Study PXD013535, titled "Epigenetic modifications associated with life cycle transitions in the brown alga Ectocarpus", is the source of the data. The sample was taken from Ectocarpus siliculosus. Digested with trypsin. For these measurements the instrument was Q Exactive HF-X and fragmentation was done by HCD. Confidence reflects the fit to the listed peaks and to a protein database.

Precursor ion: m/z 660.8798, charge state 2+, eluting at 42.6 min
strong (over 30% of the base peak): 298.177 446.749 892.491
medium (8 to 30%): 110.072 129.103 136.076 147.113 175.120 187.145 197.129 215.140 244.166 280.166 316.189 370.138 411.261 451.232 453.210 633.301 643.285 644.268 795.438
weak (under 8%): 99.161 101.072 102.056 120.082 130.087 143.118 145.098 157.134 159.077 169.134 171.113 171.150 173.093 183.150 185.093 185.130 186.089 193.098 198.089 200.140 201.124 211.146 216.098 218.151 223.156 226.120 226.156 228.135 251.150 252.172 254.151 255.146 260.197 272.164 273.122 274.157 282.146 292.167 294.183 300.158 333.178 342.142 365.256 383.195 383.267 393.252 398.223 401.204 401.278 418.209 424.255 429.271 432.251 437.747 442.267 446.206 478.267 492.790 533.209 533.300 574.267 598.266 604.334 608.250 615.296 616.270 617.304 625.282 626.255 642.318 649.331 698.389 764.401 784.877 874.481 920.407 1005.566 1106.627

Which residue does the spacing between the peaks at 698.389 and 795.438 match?
The step is 97.049; proline (P) has residue mass 97.053 and matches it.

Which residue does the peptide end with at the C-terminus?
Lysine [K].

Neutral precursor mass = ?
Using (m/z − 1.00728) × 2, the mass is 1319.745 Da.

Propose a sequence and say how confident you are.
LTTLPPGAQPTPK, confident, 99%

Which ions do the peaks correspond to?
892.491 -> y(9) | 298.177 -> b(3)-H2O | 446.749 -> y(9)++ | 129.103 -> y(1)-H2O | 795.438 -> y(8) | 197.129 -> b(2)-H2O | 187.145 -> a(2) | 215.140 -> b(2) | 316.189 -> b(3) | 147.113 -> y(1) | 244.166 -> y(2) | 411.261 -> b(4)-H2O | 451.232 -> PPGAQ internal | 398.223 -> y(8)++ | 401.278 -> a(4) | 130.087 -> y(1)-NH3 | 437.747 -> y(9)-H2O++ | 442.267 -> y(4) | 101.072 -> Imm-Q | 874.481 -> y(9)-H2O | 1106.627 -> y(11) | 698.389 -> y(7) | 604.334 -> y(12)++ | 226.156 -> y(2)-H2O | 183.150 -> LP-CO internal | 424.255 -> y(4)-H2O | 226.120 -> QP internal | 429.271 -> b(4) | 211.146 -> LP internal

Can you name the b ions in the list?
b2, b3 and b4.

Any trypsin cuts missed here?
Count: 0.